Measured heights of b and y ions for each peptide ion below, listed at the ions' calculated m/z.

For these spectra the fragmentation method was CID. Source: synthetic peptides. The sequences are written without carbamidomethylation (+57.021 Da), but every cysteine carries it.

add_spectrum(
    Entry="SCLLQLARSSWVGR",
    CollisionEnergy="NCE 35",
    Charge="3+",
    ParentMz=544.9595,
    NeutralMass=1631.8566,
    m_z=np.array([232.140, 248.070, 331.209, 361.154, 424.230, 459.749, 471.763, 474.238, 515.279, 516.291, 517.288, 558.795, 580.320, 602.297, 604.320, 636.862, 651.835, 691.352, 693.404, 701.369, 715.381, 729.880, 773.420, 786.418, 942.519]),
    I=np.array([2.0, 13.0, 7.0, 10.0, 7.0, 9.0, 9.0, 6.0, 6.0, 21.0, 24.0, 2.0, 21.0, 3.0, 4.0, 46.0, 2.0, 7.0, 100.0, 3.0, 4.0, 2.0, 3.0, 2.0, 1.0]),
    ion=["y(2)+", "b(2)+", "y(3)+", "b(3)+", "y(7)++", "y(8)++", "b(8)++", "b(4)+", "b(9)++", "y(9)++", "y(4)+", "b(10)++", "y(10)++", "b(5)+", "y(5)+", "y(11)++", "b(11)++", "y(6)+", "y(12)++", "b(12)++", "b(6)+", "b(13)++", "y(13)++", "b(7)+", "b(8)+"]
)

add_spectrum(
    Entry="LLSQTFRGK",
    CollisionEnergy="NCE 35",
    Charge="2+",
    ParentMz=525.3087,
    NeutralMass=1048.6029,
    m_z=np.array([204.134, 227.175, 304.679, 314.207, 360.235, 368.709, 412.225, 442.266, 452.256, 468.767, 507.304, 543.314, 608.352, 736.410, 823.442, 846.483, 903.505, 936.526]),
    I=np.array([3.0, 17.0, 1.0, 5.0, 9.0, 4.0, 100.0, 2.0, 2.0, 21.0, 31.0, 3.0, 29.0, 17.0, 87.0, 8.0, 5.0, 2.0]),
    ion=["y(2)+", "b(2)+", "y(5)++", "b(3)+", "y(3)+", "y(6)++", "y(7)++", "b(4)+", "b(8)++", "y(8)++", "y(4)+", "b(5)+", "y(5)+", "y(6)+", "y(7)+", "b(7)+", "b(8)+", "y(8)+"]
)

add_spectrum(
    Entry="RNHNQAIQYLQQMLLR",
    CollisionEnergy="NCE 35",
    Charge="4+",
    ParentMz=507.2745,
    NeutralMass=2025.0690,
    m_z=np.array([175.119, 261.630, 266.667, 288.203, 321.502, 330.697, 361.178, 375.856, 394.726, 401.287, 408.210, 413.551, 417.720, 451.268, 456.237, 481.749, 498.924, 532.328, 542.604, 563.281, 580.298, 585.982, 617.993, 619.823, 653.371, 660.386, 683.852, 688.890, 747.882, 788.445, 813.402, 869.944]),
    I=np.array([2.0, 1.0, 1.0, 7.0, 6.0, 7.0, 2.0, 11.0, 8.0, 16.0, 1.0, 63.0, 2.0, 3.0, 34.0, 16.0, 23.0, 18.0, 20.0, 100.0, 11.0, 2.0, 5.0, 21.0, 2.0, 32.0, 15.0, 2.0, 20.0, 19.0, 4.0, 1.0]),
    ion=["y(1)+", "b(4)++", "y(4)++", "y(2)+", "b(8)+++", "y(5)++", "b(6)++", "b(9)+++", "y(6)++", "y(3)+", "b(3)+", "b(10)+++", "b(7)++", "y(7)++", "b(11)+++", "b(8)++", "b(12)+++", "y(4)+", "b(13)+++", "b(9)++", "b(14)+++", "y(14)+++", "b(15)+++", "b(10)++", "y(10)++", "y(5)+", "b(11)++", "y(11)++", "b(12)++", "y(6)+", "b(13)++", "b(14)++"]
)

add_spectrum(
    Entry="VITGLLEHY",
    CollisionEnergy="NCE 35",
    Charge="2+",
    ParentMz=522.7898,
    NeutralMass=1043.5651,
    m_z=np.array([182.081, 213.160, 314.207, 319.140, 371.229, 416.714, 432.253, 448.183, 473.256, 484.313, 561.267, 597.397, 674.351, 726.440, 731.372, 832.420, 863.499, 945.504]),
    I=np.array([11.0, 24.0, 6.0, 3.0, 3.0, 12.0, 15.0, 10.0, 1.0, 10.0, 17.0, 7.0, 4.0, 2.0, 15.0, 100.0, 17.0, 2.0]),
    ion=["y(1)+", "b(2)+", "b(3)+", "y(2)+", "b(4)+", "y(7)++", "b(8)++", "y(3)+", "y(8)++", "b(5)+", "y(4)+", "b(6)+", "y(5)+", "b(7)+", "y(6)+", "y(7)+", "b(8)+", "y(8)+"]
)